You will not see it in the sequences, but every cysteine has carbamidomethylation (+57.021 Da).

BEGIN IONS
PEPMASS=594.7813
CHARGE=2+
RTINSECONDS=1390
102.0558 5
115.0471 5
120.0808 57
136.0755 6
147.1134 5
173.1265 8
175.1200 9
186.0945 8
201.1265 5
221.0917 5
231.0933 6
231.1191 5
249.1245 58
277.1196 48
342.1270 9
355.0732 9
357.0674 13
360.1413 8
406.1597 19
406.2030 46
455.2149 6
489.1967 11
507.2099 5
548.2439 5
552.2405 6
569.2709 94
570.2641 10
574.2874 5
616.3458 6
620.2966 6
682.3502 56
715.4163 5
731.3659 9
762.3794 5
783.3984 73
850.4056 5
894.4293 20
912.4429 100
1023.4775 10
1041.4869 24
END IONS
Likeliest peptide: FEETLYGSSR
Chance of being right: 0.99
PTMs: none | Calculated monoisotopic mass: 1187.5459 Da | Intensity explained: 84% | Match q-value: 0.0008 | From protein: Sedoheptulose-1,7-bisphosphatase, chloroplastic (LOC101509633, A0A1S2YET3) | Location: 367-376 | Residues whose order the peaks leave open: G7-S9
Assignments: 175.1200 [y1] | 406.2030 [y4] | 569.2709 [y5] | 682.3502 [y6] | 783.3984 [y7] | 912.4429 [y8] | 1041.4869 [y9] | 277.1196 [b2] | 406.1597 [b3] | 507.2099 [b4] | 620.2966 [b5] | 552.2405 [y5-NH3] | 894.4293 [y8-H2O] | 1023.4775 [y9-H2O] | 489.1967 [b4-H2O] | 249.1245 [a2] | 221.0917 [int YG] | 360.1413 [int EET] | 102.0558 [Imm-E] | 120.0808 [Imm-F] | 136.0755 [Imm-Y]

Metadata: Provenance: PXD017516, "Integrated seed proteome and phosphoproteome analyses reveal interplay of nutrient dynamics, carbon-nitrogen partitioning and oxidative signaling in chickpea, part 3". Material from Cicer arietinum was analysed. Protease for the digest: trypsin. Recorded on TripleTOF 6600.